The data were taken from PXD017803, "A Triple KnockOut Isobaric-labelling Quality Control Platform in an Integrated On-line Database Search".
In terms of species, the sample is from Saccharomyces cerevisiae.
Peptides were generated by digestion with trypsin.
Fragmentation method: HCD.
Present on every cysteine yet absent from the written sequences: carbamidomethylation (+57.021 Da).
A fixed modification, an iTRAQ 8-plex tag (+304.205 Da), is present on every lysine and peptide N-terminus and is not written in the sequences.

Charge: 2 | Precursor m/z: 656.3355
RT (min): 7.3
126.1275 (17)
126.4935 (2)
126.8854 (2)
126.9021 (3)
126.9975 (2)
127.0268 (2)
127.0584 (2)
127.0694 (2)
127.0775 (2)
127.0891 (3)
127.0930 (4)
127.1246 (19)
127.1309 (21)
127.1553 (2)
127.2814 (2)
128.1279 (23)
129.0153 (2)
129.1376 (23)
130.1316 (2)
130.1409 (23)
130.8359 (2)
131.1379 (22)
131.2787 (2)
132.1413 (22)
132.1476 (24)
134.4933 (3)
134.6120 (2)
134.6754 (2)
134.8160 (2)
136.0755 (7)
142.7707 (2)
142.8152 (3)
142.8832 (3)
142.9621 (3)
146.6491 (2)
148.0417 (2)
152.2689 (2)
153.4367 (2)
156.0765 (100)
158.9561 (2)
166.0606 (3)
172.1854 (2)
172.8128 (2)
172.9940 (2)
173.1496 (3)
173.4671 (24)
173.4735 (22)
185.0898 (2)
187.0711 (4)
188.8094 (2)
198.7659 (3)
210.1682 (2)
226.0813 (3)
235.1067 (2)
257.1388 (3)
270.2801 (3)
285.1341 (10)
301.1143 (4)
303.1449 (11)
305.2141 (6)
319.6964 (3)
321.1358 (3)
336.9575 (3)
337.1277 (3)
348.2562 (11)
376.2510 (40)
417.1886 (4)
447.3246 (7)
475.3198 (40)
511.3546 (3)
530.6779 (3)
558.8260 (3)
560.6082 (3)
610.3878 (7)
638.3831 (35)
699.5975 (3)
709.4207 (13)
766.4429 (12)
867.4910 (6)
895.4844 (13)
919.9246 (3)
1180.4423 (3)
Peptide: AVYAGENFH
Reliability: confident, 99%
Calculated mass: 1310.6562 Da; Intensity explained: 48%; Bonds covered: 8 of 8; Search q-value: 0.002; Observed mass: 1310.656 Da; Termini: one end was not made by the enzyme; Residues the ladder does not order: none
Fragment assignments: 136.0755 is immonium Y, 156.0765 is y1, 187.0711 is GE internal, 235.1067 is YA internal, 285.1341 is y2-H2O, 301.1143 is GEN internal, 303.1449 is y2, 305.2141 is whole tag, 348.2562 is a1, 376.2510 is b1, 417.1886 is y3, 447.3246 is a2, 475.3198 is b2, 610.3878 is a3, 638.3831 is b3, 709.4207 is b4, 766.4429 is b5, 867.4910 is a6, 895.4844 is b6